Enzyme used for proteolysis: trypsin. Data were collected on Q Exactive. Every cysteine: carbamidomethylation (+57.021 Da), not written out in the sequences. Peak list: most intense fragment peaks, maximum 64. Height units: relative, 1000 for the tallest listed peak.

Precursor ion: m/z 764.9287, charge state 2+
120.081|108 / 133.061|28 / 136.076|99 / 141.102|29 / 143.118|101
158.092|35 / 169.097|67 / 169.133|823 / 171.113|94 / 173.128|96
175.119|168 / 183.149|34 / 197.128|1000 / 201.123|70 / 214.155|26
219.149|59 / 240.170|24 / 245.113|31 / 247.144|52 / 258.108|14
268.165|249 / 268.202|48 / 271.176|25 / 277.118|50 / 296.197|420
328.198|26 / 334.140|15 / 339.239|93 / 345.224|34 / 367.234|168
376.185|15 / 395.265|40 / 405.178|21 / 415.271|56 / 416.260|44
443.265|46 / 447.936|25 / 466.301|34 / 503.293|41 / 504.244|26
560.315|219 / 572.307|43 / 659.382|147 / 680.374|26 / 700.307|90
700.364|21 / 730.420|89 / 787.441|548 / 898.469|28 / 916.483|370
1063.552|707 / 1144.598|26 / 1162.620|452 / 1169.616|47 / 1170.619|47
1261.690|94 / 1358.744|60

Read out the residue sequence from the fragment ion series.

Since the precursor at m/z 764.9287 has charge 2+, its neutral mass is 1527.843 Da.

Stepping through the y ions from the C-terminus, beginning from water plus a proton (19.018):
y1 175.119: +156.101 = R
y3 345.224: +170.105 = possibly A + V, or G + L/I (order not shown)
y4 416.260: +71.036 = A
y5 503.293: +87.033 = S
y6 560.315: +57.022 = G
y7 659.382: +99.067 = V
y8 730.420: +71.038 = A
y9 787.441: +57.021 = G
y10 916.483: +129.042 = E
y11 1063.552: +147.069 = F
y12 1162.620: +99.068 = V
y13 1261.690: +99.070 = V
y14 1358.744: +97.054 = P
Spacing between the final y ion and MH+: 170.11 = possibly A + V, or G + L/I (order not shown)

b fragments, read from the N-terminus, starting with one proton (1.007):
b2 171.113: +170.106 = possibly A + V, or G + L/I (order not shown)
b3 268.165: +97.052 = P
b4 367.234: +99.069 = V
b5 466.301: +99.067 = V

Partial sequence: [gap 170.106]PVVFEGAVGSA[gap 170.105]R.

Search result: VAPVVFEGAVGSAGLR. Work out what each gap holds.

The gap of 170.106 is VA, calculated 170.106.
The gap of 170.105 is GL, calculated 170.106.
Calculated mass 1527.841 Da; observed 1527.843 Da.

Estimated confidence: confident
Ion assignments: 175.119 y1 | 345.224 y3 | 416.260 y4 | 503.293 y5 | 560.315 y6 | 659.382 y7 | 730.420 y8 | 787.441 y9 | 916.483 y10 | 1063.552 y11 | 1162.620 y12 | 1261.690 y13 | 1358.744 y14 | 171.113 b2 | 268.165 b3 | 367.234 b4 | 466.301 b5 | 158.092 y1-NH3 | 271.176 y2-NH3 | 328.198 y3-NH3 | 898.469 y10-H2O | 143.118 a2 | 240.170 a3 | 339.239 a4 | 141.102 int(AP-CO) | 169.097 int(AP) | 169.133 int(PV-CO) | 197.128 int(PV) | 219.149 int(VF-CO) | 247.144 int(VF) | 258.108 int(EGA) | 277.118 int(FE) | 296.197 int(PVV) | 334.140 int(FEG) | 376.185 int(VFE) | 405.178 int(FEGA) | 443.265 int(PVVF) | 572.307 int(PVVFE) | 120.081 imm(F)